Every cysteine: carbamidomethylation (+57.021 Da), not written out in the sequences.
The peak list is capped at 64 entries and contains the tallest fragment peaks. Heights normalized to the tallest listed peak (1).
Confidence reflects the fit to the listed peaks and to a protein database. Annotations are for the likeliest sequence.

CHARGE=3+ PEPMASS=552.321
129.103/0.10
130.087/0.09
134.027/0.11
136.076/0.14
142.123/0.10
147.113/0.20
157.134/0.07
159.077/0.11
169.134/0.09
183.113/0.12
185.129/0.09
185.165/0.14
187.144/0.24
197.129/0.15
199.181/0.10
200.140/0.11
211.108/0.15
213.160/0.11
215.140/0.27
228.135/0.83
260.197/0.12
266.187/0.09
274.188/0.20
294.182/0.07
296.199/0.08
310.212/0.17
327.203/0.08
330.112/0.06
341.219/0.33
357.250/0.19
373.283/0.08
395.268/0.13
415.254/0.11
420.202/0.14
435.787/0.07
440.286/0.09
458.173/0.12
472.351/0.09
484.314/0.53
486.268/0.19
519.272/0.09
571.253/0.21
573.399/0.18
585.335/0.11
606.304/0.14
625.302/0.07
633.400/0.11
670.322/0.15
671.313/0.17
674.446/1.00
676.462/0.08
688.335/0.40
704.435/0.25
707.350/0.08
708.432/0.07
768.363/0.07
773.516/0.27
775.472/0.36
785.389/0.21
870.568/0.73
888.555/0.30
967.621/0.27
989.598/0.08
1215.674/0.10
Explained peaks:
- 147.113: y1 +K
- 260.197: y2 +I
- 373.283: y3 +L
- 187.144: y3++
- 472.351: y4 +V
- 573.399: y5 +T
- 674.446: y6 +T
- 773.516: y7 +V
- 870.568: y8 +P
- 435.787: y8++
- 967.621: y9 +P
- 484.314: y9++
- 228.135: b2 +LN
- 341.219: b3 +I
- 440.286: b4 +V
- 129.103: y1-H2O
- 130.087: y1-NH3
- 211.108: b2-NH3
- 670.322: b6-NH3
- 200.140: a2
- 169.134: PV-CO internal
- 185.165: IV-CO internal
- 197.129: PV internal
- 213.160: IV internal
- 294.182: PPV internal
- 327.203: NIV internal
- 415.254: TTVL internal
Best match: LNIVSCPPVTTVLIK at M+1
Match confidence: strong
Chemical formula: C75H132N18O21S
Calculated monoisotopic mass: 1652.9535 Da
Species: Homo sapiens
Neutral mass: 1653.941 Da (M+1 peak)

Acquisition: This sample is of Homo sapiens origin. Protease: trypsin. Fragmentation | HCD.